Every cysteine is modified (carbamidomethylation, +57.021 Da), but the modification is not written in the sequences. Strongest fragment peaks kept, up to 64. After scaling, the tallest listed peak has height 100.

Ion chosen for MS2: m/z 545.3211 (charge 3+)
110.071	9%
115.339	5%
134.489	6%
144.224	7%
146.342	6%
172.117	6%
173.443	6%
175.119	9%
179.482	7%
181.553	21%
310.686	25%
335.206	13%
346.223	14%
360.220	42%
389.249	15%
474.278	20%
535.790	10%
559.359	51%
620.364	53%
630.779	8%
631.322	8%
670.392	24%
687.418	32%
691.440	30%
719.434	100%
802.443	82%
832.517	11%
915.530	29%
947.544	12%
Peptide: HRVVGAVIDQGLITR
Chance of being right: 0.99
Modified residues: none
Monoisotopic mass: 1632.9424 Da
Error: -0.6 ppm
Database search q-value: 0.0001
Protein match: Uncharacterized protein C11orf98 (C11orf98, E9PRG8)
Residues: 34-48
Residues whose order the peaks leave open: H1-A6, G11-L12, I13-T14
Fragment matches: 110.071 imm H, 175.119 y1, 310.686 b6^2, 335.206 y6-18^2, 360.220 b7^2, 389.249 y3, 474.278 b9^2, 559.359 y5, 620.364 b6, 670.392 y6-17, 687.418 y6, 691.440 a7, 719.434 b7, 802.443 y7, 832.517 b8, 915.530 y8, 947.544 b9

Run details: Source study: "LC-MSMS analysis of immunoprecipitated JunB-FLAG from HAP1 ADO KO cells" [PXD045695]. Organism of origin: Homo sapiens. The study asks whether N-terminal cysteine proteins are acetylated by NatA or oxidised by the oxygen-sensing enzyme ADO. Here, FLAG-tagged JunB was immunoprecipitated from ADO knockout HAP1 cells treated with control siRNA or siRNA against NAA10 or NAA20, with two biological replicates each. The JunB N-terminal acetylation status was then determined by LC-MS/MS. Sample conditions: strain: HAP1; material: cells; genotype: ADO knockout, transfected with JUNB-FLAG plasmid; health: chronic myelogenous leukemia derived cell line; treatment: non-targeting control siRNA; dose: 25 nM siRNA; medium: IMDM; extract: JUNB-FLAG immunoprecipitation (Flag-Trap), Arg-C digest. Spectra from Orbitrap Eclipse, fragmentation method HCD.